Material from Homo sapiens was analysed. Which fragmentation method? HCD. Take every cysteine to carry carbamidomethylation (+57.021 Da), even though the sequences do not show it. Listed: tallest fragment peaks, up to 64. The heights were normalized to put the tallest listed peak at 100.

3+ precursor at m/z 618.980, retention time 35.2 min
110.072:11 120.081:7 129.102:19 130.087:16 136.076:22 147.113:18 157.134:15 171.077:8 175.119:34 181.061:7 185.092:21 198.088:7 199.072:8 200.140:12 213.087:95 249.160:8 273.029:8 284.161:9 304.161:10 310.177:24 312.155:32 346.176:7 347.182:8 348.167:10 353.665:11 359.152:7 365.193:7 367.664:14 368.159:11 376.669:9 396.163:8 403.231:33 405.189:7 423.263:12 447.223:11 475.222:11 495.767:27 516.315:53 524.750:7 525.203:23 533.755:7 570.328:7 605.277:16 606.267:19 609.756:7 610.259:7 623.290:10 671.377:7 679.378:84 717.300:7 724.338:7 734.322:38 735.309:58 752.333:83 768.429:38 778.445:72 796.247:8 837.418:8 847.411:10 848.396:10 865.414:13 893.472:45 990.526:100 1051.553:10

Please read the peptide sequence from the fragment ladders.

The 3+ precursor ion, m/z 618.980, has neutral mass 1853.918 Da.

y ladder from the C-terminus, baseline water + proton = 19.018:
y1 175.119: +156.101 = R
y2 304.161: +129.042 = E
y3 403.231: +99.070 = V
y4 516.315: +113.084 = L/I
y5 679.378: +163.063 = Y
y6 778.445: +99.067 = V
y7 893.472: +115.027 = D
y8 990.526: +97.054 = P
From the last y ion to the whole peptide (MH+): 864.40 = an open gap

b series read N-terminus first; origin at a proton (1.007):
b(n) 365.193: +364.186 = an open gap
b(n) 623.290: +258.097 = tentatively E + E
b(n) 752.333: +129.043 = E
b(n) 865.414: +113.081 = L/I

Reading, N- to C-terminus: <364.186><258.097>ELPDVYLVER (unresolved stretches are given as masses). Each L may be isoleucine.

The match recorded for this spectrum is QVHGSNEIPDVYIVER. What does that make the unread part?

- QVH: calculated 364.186, observed 364.186
- GSN: calculated 258.096, observed 258.097
The whole peptide comes to 1853.927 Da, against 1853.918 measured.

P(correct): 0.90
Peaks accounted for: 110.07 -> imm. H | 136.08 -> imm. Y | 175.12 -> y1 | 185.09 -> internal PD-CO | 200.14 -> a2 | 213.09 -> internal PD | 304.16 -> y2 | 312.16 -> internal PDV | 347.18 -> b3-H2O | 348.17 -> b3-NH3 | 365.19 -> b3 | 367.66 -> b7-H2O^2 | 368.16 -> b7-NH3^2 | 376.67 -> b7^2 | 396.16 -> internal HGSN | 403.23 -> y3 | 405.19 -> b4-NH3 | 475.22 -> internal PDVY | 495.77 -> y8^2 | 516.32 -> y4 | 605.28 -> b6-H2O | 606.27 -> b6-NH3 | 623.29 -> b6 | 679.38 -> y5 | 724.34 -> a7 | 734.32 -> b7-H2O | 735.31 -> b7-NH3 | 752.33 -> b7 | 778.45 -> y6 | 837.42 -> a8 | 847.41 -> b8-H2O | 848.40 -> b8-NH3 | 865.41 -> b8 | 893.47 -> y7 | 990.53 -> y8